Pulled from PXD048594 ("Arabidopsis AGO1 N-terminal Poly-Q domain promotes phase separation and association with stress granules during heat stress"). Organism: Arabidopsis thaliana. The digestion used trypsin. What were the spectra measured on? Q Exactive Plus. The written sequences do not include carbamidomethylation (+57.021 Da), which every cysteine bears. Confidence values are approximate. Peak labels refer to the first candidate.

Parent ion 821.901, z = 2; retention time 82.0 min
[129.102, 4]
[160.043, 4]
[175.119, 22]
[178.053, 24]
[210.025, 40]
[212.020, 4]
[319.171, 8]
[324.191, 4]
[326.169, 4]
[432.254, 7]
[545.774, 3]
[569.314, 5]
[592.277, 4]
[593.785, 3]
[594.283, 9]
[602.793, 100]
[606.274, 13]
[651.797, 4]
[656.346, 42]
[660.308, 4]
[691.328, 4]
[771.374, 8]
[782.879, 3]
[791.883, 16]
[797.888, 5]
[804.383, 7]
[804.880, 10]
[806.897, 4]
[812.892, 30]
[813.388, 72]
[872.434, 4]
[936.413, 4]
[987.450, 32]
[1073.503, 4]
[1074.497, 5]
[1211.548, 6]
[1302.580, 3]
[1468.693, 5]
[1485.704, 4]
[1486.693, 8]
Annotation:
y1	175.119
y3	319.171
b3	324.191
y4	432.254
y9++	545.774
y5	569.314
y10-H2O++	593.785
y10-NH3++	594.283
y10++	602.793
b10++	606.274
y11-NH3++	651.797
y6	656.346
y11++	660.308
b12++	691.328
y7	771.374
p-H2O++	812.892
p-NH3++	813.388
b7	872.434
b8	987.450
y9-NH3	1073.503
b9	1074.497
b10	1211.548
y11-NH3	1302.580
b13	1468.693
Hits:
1. (-17.03)-QLVDNYRDSHLGSR: secure
Mods: cyclisation to pyroglutamate on the N-terminus; Theoretical neutral mass: 1641.7859 Da; Explained intensity: 73%; Bonds covered: 10 of 13; Precursor neutral mass: 1641.787 Da; Order not fixed by the main ion series: Q1-V3, Y6-R7